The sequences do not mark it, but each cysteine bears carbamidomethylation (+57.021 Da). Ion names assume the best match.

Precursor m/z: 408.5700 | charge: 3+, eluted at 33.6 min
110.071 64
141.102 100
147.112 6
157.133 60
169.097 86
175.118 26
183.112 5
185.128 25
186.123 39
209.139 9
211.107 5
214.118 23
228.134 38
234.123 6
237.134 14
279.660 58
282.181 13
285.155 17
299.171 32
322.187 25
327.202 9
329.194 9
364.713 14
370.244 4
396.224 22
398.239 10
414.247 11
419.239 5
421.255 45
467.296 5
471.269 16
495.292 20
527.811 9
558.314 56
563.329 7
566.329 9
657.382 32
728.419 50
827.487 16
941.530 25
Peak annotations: 110.071 (imm(H)) | 141.102 (a2) | 157.133 (internal AI-CO) | 169.097 (b2) | 175.118 (y1) | 185.128 (internal AI) | 186.123 (internal NV-CO) | 209.139 (internal VH-CO) | 214.118 (internal NV) | 228.134 (internal IN) | 237.134 (internal VH) | 279.660 (y4++) | 282.181 (b3) | 285.155 (internal NVA) | 299.171 (internal AIN) | 322.187 (y2) | 327.202 (internal INV) | 329.194 (y5++) | 364.713 (y6++) | 396.224 (b4) | 398.239 (internal AINV) | 414.247 (y7++) | 421.255 (y3) | 467.296 (a5) | 471.269 (y8++) | 495.292 (b5) | 527.811 (y9++) | 558.314 (y4) | 563.329 (y10++) | 566.329 (b6) | 657.382 (y5) | 728.419 (y6) | 827.487 (y7) | 941.530 (y8)
Interpretation: PAINVAVHVFR selected as M+1
Estimated probability: 90%
Next best: nothing close
Chemical formula: C57H91N17O13 | Monoisotopic mass: 1221.6982 Da | Intensity explained: 97% | Protein: Transthyretin (TTR, P02766) | Organism: Homo sapiens | Observed mass: 1222.688 Da (M+1 peak) | Order not fixed by the main ion series: none

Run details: Sample: Homo sapiens. Experimental condition: material: blood plasma; clinical group: obesity; extract: undepleted plasma digest. For these spectra the fragmentation method was HCD.